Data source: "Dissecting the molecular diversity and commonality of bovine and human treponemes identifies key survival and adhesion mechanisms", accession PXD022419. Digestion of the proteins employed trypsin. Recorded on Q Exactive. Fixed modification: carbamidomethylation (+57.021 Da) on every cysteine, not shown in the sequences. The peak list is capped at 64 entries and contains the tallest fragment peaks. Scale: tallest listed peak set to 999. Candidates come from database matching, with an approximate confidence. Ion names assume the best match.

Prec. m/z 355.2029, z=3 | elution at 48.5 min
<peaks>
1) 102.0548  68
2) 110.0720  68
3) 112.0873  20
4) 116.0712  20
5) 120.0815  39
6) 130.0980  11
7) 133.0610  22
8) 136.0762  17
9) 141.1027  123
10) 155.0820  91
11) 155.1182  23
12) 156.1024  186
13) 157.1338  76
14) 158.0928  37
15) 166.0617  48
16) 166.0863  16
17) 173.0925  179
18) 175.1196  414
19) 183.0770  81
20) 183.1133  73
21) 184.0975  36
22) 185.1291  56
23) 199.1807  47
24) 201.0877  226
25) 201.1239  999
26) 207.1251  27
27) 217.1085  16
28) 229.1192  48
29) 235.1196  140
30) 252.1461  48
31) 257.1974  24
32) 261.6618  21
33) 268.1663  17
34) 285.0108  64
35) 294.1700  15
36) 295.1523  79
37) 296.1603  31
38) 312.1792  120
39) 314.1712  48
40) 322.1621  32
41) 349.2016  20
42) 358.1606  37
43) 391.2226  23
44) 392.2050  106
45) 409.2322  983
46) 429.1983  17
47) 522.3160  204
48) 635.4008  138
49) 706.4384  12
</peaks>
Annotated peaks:
201.1239 a2
409.2322 y3
175.1196 y1
201.0877 int. EA
522.3160 y4
173.0925 int. EA-CO
235.1196 int. PH
635.4008 y5
312.1792 y2
392.2050 y3-NH3
183.0770 int. EA-H2O
295.1523 y2-NH3
157.1338 int. AL-CO
110.0720 imm H
102.0548 imm E
185.1291 int. AL
229.1192 b2
314.1712 int. IEA
158.0928 y1-NH3
358.1606 b3
296.1603 int. IEA-H2O
207.1251 int. PH-CO
391.2226 y3-H2O
261.6618 y4 2+
349.2016 precursor-H2O 3+
112.0873 imm R-NH3
429.1983 b4
294.1700 y2-H2O
706.4384 y6
Rank 1: DIEALLPHR
P(correct): 0.99
Modified residues: none; Formula: C47H78N14O14; Monoisotopic mass: 1062.5822 Da; Mass error: +4.4 ppm; Intensity explained: 82%; Cleavages seen: 7 of 8; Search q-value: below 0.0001; From protein: Beta-hydroxyacyl-(Acyl-carrier-protein) dehydratase FabZ (HMPREF9195_00444, A0AA87NTM8); Location: 4-12